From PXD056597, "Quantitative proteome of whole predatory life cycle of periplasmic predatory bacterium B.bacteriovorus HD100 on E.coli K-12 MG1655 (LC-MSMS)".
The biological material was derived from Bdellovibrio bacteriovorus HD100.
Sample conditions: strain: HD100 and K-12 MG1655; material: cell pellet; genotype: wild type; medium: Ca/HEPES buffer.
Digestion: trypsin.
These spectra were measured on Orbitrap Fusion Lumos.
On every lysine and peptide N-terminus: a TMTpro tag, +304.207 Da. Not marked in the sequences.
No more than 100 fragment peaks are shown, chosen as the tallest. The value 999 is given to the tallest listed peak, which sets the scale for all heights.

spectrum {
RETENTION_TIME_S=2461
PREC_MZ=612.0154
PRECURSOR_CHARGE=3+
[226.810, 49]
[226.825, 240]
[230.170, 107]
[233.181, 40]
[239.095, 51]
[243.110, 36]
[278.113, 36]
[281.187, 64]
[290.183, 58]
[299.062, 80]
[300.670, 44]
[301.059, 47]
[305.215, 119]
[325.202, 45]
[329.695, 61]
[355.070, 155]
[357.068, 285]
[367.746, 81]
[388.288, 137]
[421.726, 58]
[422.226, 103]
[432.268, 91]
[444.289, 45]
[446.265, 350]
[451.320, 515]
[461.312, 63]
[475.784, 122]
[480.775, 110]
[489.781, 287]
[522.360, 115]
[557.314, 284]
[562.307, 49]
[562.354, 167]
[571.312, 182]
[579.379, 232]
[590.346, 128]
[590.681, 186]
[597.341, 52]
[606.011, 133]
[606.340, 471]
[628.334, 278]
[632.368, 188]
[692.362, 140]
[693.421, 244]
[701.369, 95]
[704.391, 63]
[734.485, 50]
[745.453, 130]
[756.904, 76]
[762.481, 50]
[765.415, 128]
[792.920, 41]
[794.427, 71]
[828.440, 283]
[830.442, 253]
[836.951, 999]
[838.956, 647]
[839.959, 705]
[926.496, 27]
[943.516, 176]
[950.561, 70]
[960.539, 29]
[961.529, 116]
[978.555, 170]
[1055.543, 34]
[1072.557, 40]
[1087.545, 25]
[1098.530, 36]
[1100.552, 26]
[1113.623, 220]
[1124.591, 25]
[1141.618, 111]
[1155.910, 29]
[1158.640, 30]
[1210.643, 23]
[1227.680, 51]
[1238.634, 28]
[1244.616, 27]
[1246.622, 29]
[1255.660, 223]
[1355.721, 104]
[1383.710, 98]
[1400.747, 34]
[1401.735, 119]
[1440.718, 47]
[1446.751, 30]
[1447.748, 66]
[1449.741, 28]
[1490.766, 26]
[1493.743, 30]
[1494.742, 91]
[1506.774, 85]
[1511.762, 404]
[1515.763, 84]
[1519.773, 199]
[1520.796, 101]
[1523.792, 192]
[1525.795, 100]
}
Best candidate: RSTIESYNQK (0.99)
PTMs: only the fixed ones
Precursor error: +0.1 ppm
Cleavages seen: 8 of 9
Taxon: Bdellovibrio bacteriovorus
What each peak is:
305.215,intact tag
325.202,b3^2
446.265,b5^2
451.320,y1
461.312,b1
480.775,b6-H2O^2
489.781,b6^2
562.307,b7-H2O^2
562.354,y2-NH3
571.312,b7^2
579.379,y2
606.011,precursor-H2O^3
606.340,precursor-NH3^3
628.334,b8^2
632.368,b3-NH3
692.362,b9^2
693.421,y3
734.485,a4
745.453,b4-NH3
762.481,b4
926.496,y5-NH3
943.516,y5
950.561,a6
960.539,b6-H2O
961.529,b6-NH3
978.555,b6
1072.557,y6
1113.623,a7
1124.591,b7-NH3
1141.618,b7
1238.634,b8-NH3
1255.660,b8
1355.721,y9-H2O
1383.710,b9